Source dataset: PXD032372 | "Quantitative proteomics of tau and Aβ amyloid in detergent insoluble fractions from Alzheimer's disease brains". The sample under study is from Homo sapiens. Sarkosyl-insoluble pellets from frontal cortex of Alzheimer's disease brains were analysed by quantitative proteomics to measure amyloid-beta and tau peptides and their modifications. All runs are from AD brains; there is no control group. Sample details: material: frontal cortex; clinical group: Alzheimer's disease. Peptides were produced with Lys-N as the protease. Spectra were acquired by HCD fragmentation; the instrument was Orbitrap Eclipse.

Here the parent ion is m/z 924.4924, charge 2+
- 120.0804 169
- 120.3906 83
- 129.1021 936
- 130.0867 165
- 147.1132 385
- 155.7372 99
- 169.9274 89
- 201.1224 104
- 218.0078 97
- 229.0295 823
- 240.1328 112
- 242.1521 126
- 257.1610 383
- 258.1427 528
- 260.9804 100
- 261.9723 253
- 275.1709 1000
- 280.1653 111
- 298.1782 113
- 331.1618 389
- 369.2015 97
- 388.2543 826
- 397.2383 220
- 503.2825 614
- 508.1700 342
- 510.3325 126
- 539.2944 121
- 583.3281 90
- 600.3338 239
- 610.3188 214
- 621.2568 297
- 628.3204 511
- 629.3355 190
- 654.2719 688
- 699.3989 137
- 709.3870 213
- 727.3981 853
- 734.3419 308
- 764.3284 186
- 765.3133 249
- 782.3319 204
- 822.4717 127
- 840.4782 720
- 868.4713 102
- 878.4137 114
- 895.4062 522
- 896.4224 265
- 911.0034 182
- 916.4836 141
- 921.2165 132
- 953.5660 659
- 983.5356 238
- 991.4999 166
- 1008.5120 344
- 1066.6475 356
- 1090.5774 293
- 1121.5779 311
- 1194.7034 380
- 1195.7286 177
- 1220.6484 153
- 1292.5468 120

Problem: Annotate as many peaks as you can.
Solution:
- 147.1132: y1 +K
- 275.1709: y2 +Q
- 388.2543: y3 +I
- 503.2825: y4 +D
- 654.2719: y5 +C(+47.98)
- 782.3319: y6 +Q
- 895.4062: y7 +L
- 1008.5120: y8 +L
- 1121.5779: y9 +L
- 1220.6484: y10 +V
- 331.1618: b3 +KSD
- 628.3204: b6 +PSI
- 727.3981: b7 +V
- 840.4782: b8 +L
- 953.5660: b9 +L
- 1066.6475: b10 +L
- 1194.7034: b11 +Q
- 129.1021: y1-H2O
- 130.0867: y1-NH3
- 257.1610: y2-H2O
- 258.1427: y2-NH3
- 764.3284: y6-H2O
- 765.3133: y6-NH3
- 610.3188: b6-H2O
- 709.3870: b7-H2O
- 822.4717: b8-H2O
- 600.3338: a6
- 699.3989: a7
- 201.1224: int SI
- 508.1700: int LQC(+47.98)D

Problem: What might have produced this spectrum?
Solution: KSDPSIVLLLQC(+47.98)DIQK
Assignment confidence: good, 90%

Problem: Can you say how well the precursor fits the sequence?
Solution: The calculated m/z is 924.4928, so the error is -0.4 ppm.

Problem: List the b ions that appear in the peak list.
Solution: b3, b6, b7, b8, b9, b10 and b11.

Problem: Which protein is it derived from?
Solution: Visinin-like protein 1 (VSNL1, P62760), residues 176 to 191.

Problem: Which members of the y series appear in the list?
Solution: y1, y2, y3, y4, y5, y6, y7, y8, y9 and y10.